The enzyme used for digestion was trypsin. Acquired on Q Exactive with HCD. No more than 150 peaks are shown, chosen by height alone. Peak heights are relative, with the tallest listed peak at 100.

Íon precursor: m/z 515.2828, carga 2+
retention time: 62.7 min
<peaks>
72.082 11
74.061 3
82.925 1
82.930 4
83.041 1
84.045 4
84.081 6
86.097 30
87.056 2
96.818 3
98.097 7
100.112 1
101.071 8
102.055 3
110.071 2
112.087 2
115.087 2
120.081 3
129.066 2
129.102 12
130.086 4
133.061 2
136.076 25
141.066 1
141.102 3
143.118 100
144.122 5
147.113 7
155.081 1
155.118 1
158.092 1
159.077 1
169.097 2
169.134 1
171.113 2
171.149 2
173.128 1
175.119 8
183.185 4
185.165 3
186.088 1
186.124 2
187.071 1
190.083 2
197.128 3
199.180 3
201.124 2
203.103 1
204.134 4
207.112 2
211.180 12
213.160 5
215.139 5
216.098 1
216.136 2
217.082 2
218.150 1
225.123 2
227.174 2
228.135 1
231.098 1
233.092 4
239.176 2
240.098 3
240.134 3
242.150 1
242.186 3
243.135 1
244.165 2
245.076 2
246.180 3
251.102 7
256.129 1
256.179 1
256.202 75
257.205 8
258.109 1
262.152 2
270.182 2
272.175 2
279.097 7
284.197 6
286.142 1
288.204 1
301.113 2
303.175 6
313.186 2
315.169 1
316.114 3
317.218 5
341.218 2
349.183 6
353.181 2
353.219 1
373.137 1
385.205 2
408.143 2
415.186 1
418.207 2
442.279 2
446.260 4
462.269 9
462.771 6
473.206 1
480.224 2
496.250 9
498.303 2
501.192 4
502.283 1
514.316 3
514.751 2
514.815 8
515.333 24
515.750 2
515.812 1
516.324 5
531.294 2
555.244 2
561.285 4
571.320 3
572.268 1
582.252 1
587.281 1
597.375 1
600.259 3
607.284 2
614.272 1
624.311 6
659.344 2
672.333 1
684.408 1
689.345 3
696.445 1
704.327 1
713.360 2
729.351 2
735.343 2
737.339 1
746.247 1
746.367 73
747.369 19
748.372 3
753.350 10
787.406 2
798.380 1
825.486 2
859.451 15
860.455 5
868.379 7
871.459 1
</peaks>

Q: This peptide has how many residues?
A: Peptide length = 9 residues.

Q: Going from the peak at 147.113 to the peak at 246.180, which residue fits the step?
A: Peak-to-peak difference 99.067; matches valine (V), residue mass 99.068.

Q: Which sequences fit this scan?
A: (+57.02)-LIGQDEAVK, probability 0.85

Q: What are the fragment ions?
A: 72.082 imm. V; 84.045 imm. E-H2O; 84.081 imm. K-NH3; 86.097 imm. L/I; 101.071 imm. Q; 102.055 imm. E; 129.102 y1-H2O; 130.086 y1-NH3; 143.118 a1; 144.122 a1 M+1; 147.113 y1; 158.092 int. GQ-CO; 171.113 b1; 186.088 int. GQ; 217.082 int. DE-CO; 245.076 int. DE; 246.180 y2; 256.202 a2; 257.205 a2 M+1; 284.197 b2; 301.113 int. GQD; 316.114 int. DEA; 317.218 y3; 341.218 b3; 373.137 int. QDE; 446.260 y4; 561.285 y5; 689.345 y6; 746.367 y7; 747.369 y7 M+1; 748.372 y7 M+2; 859.451 y8; 860.455 y8 M+1

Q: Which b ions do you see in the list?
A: b1, b2 and b3.

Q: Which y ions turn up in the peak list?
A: y1, y2, y3, y4, y5, y6, y7 and y8.